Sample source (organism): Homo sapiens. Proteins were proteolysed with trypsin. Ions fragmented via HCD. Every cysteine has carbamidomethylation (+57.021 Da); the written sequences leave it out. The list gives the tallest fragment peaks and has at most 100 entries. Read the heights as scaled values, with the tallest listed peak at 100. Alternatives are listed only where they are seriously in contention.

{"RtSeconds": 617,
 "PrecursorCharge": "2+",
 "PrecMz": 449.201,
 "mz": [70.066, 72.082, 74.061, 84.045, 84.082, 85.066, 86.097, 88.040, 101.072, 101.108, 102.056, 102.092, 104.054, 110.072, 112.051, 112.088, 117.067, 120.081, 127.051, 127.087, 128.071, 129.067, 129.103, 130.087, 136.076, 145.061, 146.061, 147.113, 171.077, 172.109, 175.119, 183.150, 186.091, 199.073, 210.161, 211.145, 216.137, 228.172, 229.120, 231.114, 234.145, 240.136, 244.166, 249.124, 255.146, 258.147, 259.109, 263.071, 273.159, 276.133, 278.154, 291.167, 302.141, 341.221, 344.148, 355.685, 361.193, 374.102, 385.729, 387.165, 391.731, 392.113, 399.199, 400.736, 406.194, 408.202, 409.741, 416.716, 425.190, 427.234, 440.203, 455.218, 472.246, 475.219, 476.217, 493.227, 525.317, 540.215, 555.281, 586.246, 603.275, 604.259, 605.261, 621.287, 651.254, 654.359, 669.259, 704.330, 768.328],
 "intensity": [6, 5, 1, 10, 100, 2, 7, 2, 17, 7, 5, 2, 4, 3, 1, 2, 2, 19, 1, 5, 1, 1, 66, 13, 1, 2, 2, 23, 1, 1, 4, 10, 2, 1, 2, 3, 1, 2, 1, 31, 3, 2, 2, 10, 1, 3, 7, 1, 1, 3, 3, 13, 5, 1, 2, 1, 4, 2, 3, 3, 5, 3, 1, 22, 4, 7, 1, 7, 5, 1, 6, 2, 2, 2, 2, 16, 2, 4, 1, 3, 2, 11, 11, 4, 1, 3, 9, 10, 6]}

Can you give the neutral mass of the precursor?
With 1.00728 as the proton mass, (m/z − 1.00728) × 2 = 896.387 Da.

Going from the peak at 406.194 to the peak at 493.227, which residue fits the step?
Delta = 87.033; match: serine (S) (residue mass 87.032).

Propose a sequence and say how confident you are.
EFQSDGSK [high]

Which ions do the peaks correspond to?
84.05,immonium E-H2O
84.08,immonium K-NH3
88.04,immonium D
101.07,immonium Q
101.11,immonium K
102.06,a1
120.08,immonium F
129.10,y1-H2O
130.09,y1-NH3
147.11,y1
216.14,y2-H2O
234.15,y2
249.12,a2
259.11,b2-H2O
273.16,y3-H2O
291.17,y3
302.14,y6-H2O++
387.17,b3-H2O
406.19,y4
475.22,y5-H2O
493.23,y5
603.28,y6-H2O
604.26,y6-NH3
621.29,y6
Probably co-isolated: KVEDM(+15.99)MK (2+, m/z 448.71): b2 228.17, y2 278.15, y3 425.19, y4 540.22, y5 669.26, y6 768.33